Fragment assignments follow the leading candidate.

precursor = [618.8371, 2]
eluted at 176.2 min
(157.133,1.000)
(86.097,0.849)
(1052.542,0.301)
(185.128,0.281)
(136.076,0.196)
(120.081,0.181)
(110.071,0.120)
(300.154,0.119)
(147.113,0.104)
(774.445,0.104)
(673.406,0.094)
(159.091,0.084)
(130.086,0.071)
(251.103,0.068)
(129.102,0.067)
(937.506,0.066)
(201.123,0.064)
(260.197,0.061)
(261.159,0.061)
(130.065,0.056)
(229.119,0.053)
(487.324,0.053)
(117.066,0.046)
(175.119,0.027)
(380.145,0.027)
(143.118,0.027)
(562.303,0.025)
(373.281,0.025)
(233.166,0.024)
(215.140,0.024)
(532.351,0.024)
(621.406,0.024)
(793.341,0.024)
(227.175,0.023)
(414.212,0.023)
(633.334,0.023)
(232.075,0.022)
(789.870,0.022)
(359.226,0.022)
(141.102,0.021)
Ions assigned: y1 +K at 147.11, y2 +L at 260.20, y3 +L at 373.28, y4 +N at 487.32, y5 +W at 673.41, y6 +T at 774.45, y7 +Y at 937.51, y8 +D at 1052.54, b2 +AI at 185.13, b3 +D at 300.15, y1-H2O at 129.10, y1-NH3 at 130.09, a2 at 157.13, int. ID-CO at 201.12, int. LL at 227.18, int. ID at 229.12, int. DYT at 380.15, int. WNL at 414.21, imm(L/I) at 86.10, imm(Y) at 136.08, imm(W) at 159.09
Top hit: AIDYTWNLLK
ID confidence: very high, 99%
Other possibilities: none close
Modified residues: none
Chemical formula: C59H89N13O16
Calculated monoisotopic mass: 1235.6550 Da
Precursor error: +3.7 ppm
Share of listed intensity explained: 81%
Species: Homo sapiens
Order not shown by the fragments: A1-I2

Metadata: The specimen is from Homo sapiens. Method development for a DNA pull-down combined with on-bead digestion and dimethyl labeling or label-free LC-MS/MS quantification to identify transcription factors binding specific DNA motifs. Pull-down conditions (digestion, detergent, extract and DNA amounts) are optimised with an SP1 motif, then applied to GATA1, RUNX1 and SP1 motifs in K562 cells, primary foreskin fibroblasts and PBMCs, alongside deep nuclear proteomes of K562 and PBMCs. Sample details: material: peripheral blood mononuclear cell nuclear extract; treatment: none (nuclear proteome); extract: nuclear extract, FASP digest; method: label-free, SAX fractionation; fraction: SAX pH 5. How were the ions fragmented? By HCD.